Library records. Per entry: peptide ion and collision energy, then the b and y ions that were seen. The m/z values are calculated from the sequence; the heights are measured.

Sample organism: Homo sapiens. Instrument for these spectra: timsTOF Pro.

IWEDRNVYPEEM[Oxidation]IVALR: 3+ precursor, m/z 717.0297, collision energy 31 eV
300.17 | 32 (b2)
429.21 | 26 (b3)
457.23 | 87 (b7++)
458.31 | 39 (y4)
537.29 | 100 (y9++)
571.39 | 54 (y5)
618.82 | 57 (y10++)
668.35 | 42 (y11++)
718.43 | 21 (y6)
789.85 | 98 (b12++)
814.38 | 37 (b6)
846.39 | 37 (b13++)
847.47 | 12 (y7)
913.45 | 26 (b7)
925.46 | 45 (y15++)
976.51 | 30 (y8)
1018.50 | 67 (y16++)
1073.57 | 42 (y9)
1076.52 | 35 (b8)
1302.61 | 16 (b10)

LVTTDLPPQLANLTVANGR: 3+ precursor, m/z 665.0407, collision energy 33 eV
417.22 | 50 (y4)
516.29 | 42 (y5)
530.28 | 30 (b5)
617.34 | 95 (y6)
643.37 | 42 (b6)
675.88 | 73 (y13++)
730.42 | 55 (y7)
740.42 | 32 (b7)
844.46 | 100 (y8)
915.50 | 62 (y9)

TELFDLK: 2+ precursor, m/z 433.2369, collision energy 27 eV
231.10 | 67 (b2)
260.20 | 81 (y2)
344.18 | 100 (b3)
375.22 | 59 (y3)
522.29 | 62 (y4)
635.38 | 87 (y5)
764.42 | 43 (y6)

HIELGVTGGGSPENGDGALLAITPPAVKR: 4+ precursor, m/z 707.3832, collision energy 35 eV
334.22 | 46 (y6++)
380.19 | 28 (b3)
384.74 | 43 (y7++)
432.73 | 48 (b9++)
461.24 | 51 (b10++)
473.32 | 39 (y4)
493.28 | 21 (b4)
504.76 | 35 (b11++)
550.30 | 73 (b5)
553.29 | 21 (b12++)
570.37 | 15 (y5)
589.88 | 57 (y11++)
649.37 | 92 (b6)
667.42 | 100 (y6)
711.43 | 18 (y14++)
750.41 | 50 (b7)
768.47 | 39 (y7)
796.96 | 14 (y16++)
807.44 | 28 (b8)
861.48 | 34 (y17++)
864.46 | 42 (b9)
881.56 | 29 (y8)
910.01 | 26 (y18++)
921.48 | 39 (b10)
952.59 | 24 (y9)
1008.51 | 36 (b11)
1010.54 | 9 (y21++)
1065.68 | 21 (y10)
1178.76 | 8 (y11)

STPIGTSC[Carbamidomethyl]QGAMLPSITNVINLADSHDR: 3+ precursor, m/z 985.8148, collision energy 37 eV
399.22 | 67 (b4)
464.22 | 100 (y8++)
520.76 | 50 (y9++)
557.29 | 47 (b6)
627.32 | 21 (y11++)
644.33 | 83 (b7)
700.30 | 48 (y6)
804.36 | 68 (b8)
813.38 | 60 (y7)
826.42 | 80 (y15++)
927.43 | 36 (y8)
1012.52 | 59 (y19++)
1076.54 | 48 (y20++)
1139.58 | 49 (y10)
1156.56 | 7 (y21++)
1279.11 | 83 (y24++)
1304.60 | 29 (b13)
1601.77 | 47 (b16)

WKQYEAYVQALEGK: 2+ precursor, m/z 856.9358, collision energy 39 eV
315.18 | 23 (b2)
333.18 | 100 (y3)
443.24 | 73 (b3)
446.26 | 48 (y4)
517.30 | 67 (y5)
606.30 | 41 (b4)
645.36 | 90 (y6)
735.35 | 78 (b5)
744.43 | 53 (y7)
907.49 | 62 (y8)
969.45 | 50 (b7)
978.53 | 27 (y9)
1068.51 | 10 (b8)
1107.57 | 46 (y10)
1270.63 | 67 (y11)
1380.69 | 36 (b11)

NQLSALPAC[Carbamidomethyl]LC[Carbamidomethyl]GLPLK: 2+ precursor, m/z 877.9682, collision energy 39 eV
243.11 | 68 (b2)
356.19 | 60 (b3)
357.25 | 85 (y3)
443.22 | 100 (b4)
470.33 | 41 (y4)
514.26 | 98 (b5)
527.36 | 41 (y5)
627.35 | 62 (b6)
687.39 | 30 (y6)
960.50 | 56 (y8)
1128.59 | 96 (y10)
1241.67 | 40 (y11)
1312.71 | 33 (y12)
1399.74 | 37 (y13)

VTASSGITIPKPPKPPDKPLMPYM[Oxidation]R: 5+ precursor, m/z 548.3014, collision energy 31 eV
357.16 | 100 (y5++)
446.22 | 31 (b5)
528.31 | 84 (b11++)
582.27 | 64 (y4)
632.31 | 79 (y10++)
680.84 | 97 (y11++)
713.31 | 17 (y5)
793.42 | 44 (y13++)
830.46 | 24 (b9)
841.94 | 59 (y14++)
923.45 | 42 (y7)

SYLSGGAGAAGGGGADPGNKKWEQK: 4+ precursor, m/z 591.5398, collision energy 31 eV
364.19 | 64 (b3)
404.21 | 71 (y3)
590.29 | 66 (y4)
679.35 | 26 (y12++)
693.32 | 48 (b8)
707.86 | 100 (y13++)
718.39 | 39 (y5)
764.36 | 35 (b9)
764.88 | 65 (y15++)
960.53 | 31 (y7)
1114.60 | 29 (y9)

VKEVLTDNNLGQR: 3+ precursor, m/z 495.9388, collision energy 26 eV
228.17 | 32 (b2)
303.18 | 34 (y2)
335.71 | 39 (b6++)
357.21 | 24 (b3)
360.20 | 100 (y3)
456.28 | 22 (b4)
459.23 | 25 (y8++)
473.28 | 37 (y4)
563.81 | 28 (b10++)
569.37 | 35 (b5)
587.33 | 21 (y5)
670.41 | 16 (b6)
693.87 | 31 (y12++)
701.37 | 16 (y6)
785.44 | 49 (b7)
816.40 | 30 (y7)
899.48 | 25 (b8)
917.44 | 24 (y8)
1013.53 | 36 (b9)

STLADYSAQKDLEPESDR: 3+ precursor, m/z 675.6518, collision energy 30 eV
302.14 | 44 (y5++)
302.17 | 15 (b3)
373.21 | 20 (b4)
377.18 | 25 (y3)
488.24 | 24 (b5)
506.22 | 28 (y4)
544.76 | 30 (y9++)
603.27 | 100 (y5)
608.79 | 45 (y10++)
644.31 | 30 (y11++)
687.83 | 44 (y12++)
732.32 | 28 (y6)
769.36 | 35 (y13++)
826.87 | 29 (y14++)
845.40 | 35 (y7)
862.39 | 19 (y15++)
918.93 | 39 (y16++)
937.43 | 14 (b9)
960.43 | 22 (y8)
1180.55 | 24 (b11)
1216.58 | 15 (y10)
1422.67 | 15 (b13)

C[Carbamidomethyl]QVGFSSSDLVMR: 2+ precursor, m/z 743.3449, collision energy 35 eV
289.10 | 44 (b2)
388.16 | 100 (b3)
405.23 | 31 (y3)
445.19 | 21 (b4)
592.25 | 64 (b5)
633.34 | 30 (y5)
679.29 | 42 (b6)
720.37 | 38 (y6)
807.40 | 16 (y7)
894.43 | 52 (y8)
1041.50 | 30 (y9)
1098.52 | 23 (y10)
1197.59 | 24 (y11)

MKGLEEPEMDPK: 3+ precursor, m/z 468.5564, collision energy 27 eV
244.17 | 34 (y2)
260.14 | 49 (b2)
310.14 | 41 (y5++)
317.16 | 50 (b3)
359.19 | 63 (y3)
393.20 | 89 (b7++)
430.25 | 56 (b4)
490.23 | 46 (y4)
559.29 | 58 (b5)
619.28 | 61 (y5)
688.33 | 31 (b6)
716.33 | 100 (y6)
974.41 | 57 (y8)